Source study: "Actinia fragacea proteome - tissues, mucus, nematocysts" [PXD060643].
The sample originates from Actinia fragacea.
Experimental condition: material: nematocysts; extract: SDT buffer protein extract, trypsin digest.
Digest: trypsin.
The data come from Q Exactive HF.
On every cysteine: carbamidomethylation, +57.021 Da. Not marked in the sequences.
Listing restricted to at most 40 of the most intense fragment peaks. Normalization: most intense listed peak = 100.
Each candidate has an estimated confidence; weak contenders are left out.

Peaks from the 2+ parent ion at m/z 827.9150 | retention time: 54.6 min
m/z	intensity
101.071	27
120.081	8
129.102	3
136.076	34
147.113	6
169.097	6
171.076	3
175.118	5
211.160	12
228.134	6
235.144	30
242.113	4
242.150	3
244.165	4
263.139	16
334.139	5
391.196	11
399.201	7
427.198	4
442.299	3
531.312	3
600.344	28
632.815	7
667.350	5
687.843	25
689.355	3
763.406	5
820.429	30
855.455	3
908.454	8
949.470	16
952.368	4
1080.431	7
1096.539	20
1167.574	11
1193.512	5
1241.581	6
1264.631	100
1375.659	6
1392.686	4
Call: YVQPAFEGYPTLNR
Conf.: 0.99
Molecular formula: C77H111N19O22
Error: +0.2 ppm
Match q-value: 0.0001
Protein match: U5 small nuclear ribonucleoprotein 200 kDa helicase (LOC116302199, A0A6P8IKU8)
Residues: 462-475
Neutral mass: 1653.815 Da
Order taken from the database: Y1-V2, P10-N13
Ion assignments: 101.07: imm(Q), 120.08: imm(F), 136.08: imm(Y), 169.10: internal PA, 175.12: y1, 228.13: internal VQ, 235.14: a2, 263.14: b2, 334.14: internal FEG, 391.20: b3, 600.34: y5, 632.82: y11^2, 687.84: y12-H2O^2, 763.41: y6, 820.43: y7, 949.47: y8, 1096.54: y9, 1167.57: y10, 1264.63: y11, 1375.66: y12-NH3, 1392.69: y12